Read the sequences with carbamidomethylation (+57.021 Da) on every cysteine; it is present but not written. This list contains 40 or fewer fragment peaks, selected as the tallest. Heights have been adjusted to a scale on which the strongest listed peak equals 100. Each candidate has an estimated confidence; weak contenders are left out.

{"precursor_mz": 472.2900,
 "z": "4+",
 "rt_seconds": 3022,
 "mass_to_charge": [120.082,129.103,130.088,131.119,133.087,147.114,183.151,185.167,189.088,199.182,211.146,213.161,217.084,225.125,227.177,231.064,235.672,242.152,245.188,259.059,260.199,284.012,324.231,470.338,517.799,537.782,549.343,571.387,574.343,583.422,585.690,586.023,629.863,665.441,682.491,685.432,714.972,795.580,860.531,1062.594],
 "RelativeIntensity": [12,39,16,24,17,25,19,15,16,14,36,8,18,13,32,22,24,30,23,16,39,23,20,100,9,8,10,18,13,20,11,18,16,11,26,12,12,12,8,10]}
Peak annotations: {"470.338": "y4", "129.103": "y1-H2O", "260.199": "y2", "211.146": "IP internal", "227.177": "IL internal", "242.152": "b2", "682.491": "y6", "147.114": "y1", "235.672": "y4(2+)", "583.422": "y5", "324.231": "IPI internal", "183.151": "IP-CO internal", "217.084": "SE internal", "130.088": "y1-NH3", "189.088": "SE-CO internal", "185.167": "IV-CO internal", "199.182": "IL-CO internal", "225.125": "b2-NH3", "714.972": "y12(2+)", "795.580": "y7", "665.441": "y11(2+)", "537.782": "b9-NH3(2+)", "213.161": "IV internal"}
Candidate sequences:
  LQSEVDKYKIVIPILK | 90%
Mods: none; Molecular formula: C89H152N20O24; Explained intensity: 68%; From protein: Cytoplasmic dynein 2 heavy chain 1 (DYNC2H1, Q8NCM8); Protein positions: 1183-1198; Protein's organism: Homo sapiens; Residues whose order the peaks leave open: L1-Q2, S3-E4, D6-K9, P13-I14

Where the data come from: Organism of origin: Homo sapiens. The proteins were cleaved with trypsin. Note that fragmentation was by HCD.